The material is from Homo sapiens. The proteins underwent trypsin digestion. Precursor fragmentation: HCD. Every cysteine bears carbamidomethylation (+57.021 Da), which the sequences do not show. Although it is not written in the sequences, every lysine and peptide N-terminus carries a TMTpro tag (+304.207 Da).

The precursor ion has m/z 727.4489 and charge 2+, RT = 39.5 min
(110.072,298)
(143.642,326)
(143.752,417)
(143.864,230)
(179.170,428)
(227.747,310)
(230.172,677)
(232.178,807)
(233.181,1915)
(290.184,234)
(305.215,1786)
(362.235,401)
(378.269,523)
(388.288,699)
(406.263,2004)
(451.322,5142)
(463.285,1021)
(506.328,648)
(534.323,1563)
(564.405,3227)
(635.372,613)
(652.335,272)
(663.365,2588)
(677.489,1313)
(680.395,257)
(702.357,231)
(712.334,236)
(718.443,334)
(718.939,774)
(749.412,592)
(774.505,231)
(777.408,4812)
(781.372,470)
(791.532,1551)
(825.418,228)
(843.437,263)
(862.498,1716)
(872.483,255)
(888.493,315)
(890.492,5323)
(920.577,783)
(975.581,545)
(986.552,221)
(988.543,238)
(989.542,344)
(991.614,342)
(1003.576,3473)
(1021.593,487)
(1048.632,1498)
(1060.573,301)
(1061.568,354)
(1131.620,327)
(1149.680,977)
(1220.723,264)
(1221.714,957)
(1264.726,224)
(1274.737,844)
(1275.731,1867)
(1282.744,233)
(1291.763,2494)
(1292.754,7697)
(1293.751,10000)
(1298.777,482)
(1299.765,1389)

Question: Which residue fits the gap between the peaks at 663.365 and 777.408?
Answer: The difference is 114.043, which corresponds to asparagine (N), residue mass 114.043.

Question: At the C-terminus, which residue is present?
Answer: K (lysine).

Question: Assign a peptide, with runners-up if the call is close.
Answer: TGAENLLK
Estimated probability: 0.99

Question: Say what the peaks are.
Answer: 305.215 tag ion, 378.269 a1, 406.263 b1, 451.322 y1, 463.285 b2, 506.328 a3, 534.323 b3, 564.405 y2, 635.372 a4, 663.365 b4, 677.489 y3, 718.443 p-H2O^2, 718.939 p-NH3^2, 749.412 a5, 774.505 y4-NH3, 777.408 b5, 791.532 y4, 862.498 a6, 872.483 b6-H2O, 890.492 b6, 920.577 y5, 975.581 a7, 986.552 b7-NH3, 991.614 y6, 1003.576 b7, 1048.632 y7

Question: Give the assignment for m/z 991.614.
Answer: What appears at m/z 991.614 is y6, namely the last 6 residues (AENLLK), charge 1+.

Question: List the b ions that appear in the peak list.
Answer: b1, b2, b3, b4, b5, b6 and b7.

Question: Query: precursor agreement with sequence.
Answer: The computed m/z is 727.4471; the error is therefore +2.4 ppm.

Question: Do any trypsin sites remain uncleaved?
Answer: Missed sites: 0.